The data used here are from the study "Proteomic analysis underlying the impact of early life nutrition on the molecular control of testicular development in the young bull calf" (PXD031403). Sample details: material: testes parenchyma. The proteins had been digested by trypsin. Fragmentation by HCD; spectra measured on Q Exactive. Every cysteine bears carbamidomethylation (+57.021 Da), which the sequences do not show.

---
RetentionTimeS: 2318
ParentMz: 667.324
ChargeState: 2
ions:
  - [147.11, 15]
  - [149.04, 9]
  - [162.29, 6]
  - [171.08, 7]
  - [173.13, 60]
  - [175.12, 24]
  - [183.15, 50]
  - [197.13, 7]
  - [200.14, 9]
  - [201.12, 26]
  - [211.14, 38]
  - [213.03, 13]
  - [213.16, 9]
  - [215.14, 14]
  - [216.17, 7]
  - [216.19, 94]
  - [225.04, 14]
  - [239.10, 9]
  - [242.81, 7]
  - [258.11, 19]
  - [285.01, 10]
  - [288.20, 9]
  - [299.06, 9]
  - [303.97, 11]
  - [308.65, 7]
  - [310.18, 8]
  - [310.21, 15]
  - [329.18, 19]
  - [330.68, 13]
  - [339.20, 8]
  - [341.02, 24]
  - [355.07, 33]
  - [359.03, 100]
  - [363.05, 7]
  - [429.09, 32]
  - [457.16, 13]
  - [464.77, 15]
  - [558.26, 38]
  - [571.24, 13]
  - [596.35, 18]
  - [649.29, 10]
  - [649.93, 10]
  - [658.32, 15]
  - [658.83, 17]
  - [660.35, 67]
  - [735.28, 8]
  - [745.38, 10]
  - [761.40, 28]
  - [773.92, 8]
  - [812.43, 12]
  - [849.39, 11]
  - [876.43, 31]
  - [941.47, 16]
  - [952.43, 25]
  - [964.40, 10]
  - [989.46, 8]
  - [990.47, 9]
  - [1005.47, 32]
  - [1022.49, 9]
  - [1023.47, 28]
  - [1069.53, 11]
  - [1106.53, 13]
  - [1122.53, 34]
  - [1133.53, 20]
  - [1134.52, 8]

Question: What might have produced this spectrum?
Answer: SLQEDTPQLM[Oxidation]R
Estimated confidence: 0.99

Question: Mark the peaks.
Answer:
| m/z | ion |
|---|---|
| 173.13 | a2 |
| 175.12 | y1 |
| 201.12 | b2 |
| 329.18 | b3 |
| 330.68 | y5 2+ |
| 558.26 | y9-H2O 2+ |
| 596.35 | y5-CH4SO |
| 658.32 | parent-H2O 2+ |
| 660.35 | y5 |
| 761.40 | y6 |
| 812.43 | y7-CH4SO |
| 876.43 | y7 |
| 941.47 | y8-CH4SO |
| 1005.47 | y8 |
| 1069.53 | y9-CH4SO |
| 1133.53 | y9 |

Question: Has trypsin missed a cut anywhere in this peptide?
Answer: No, none.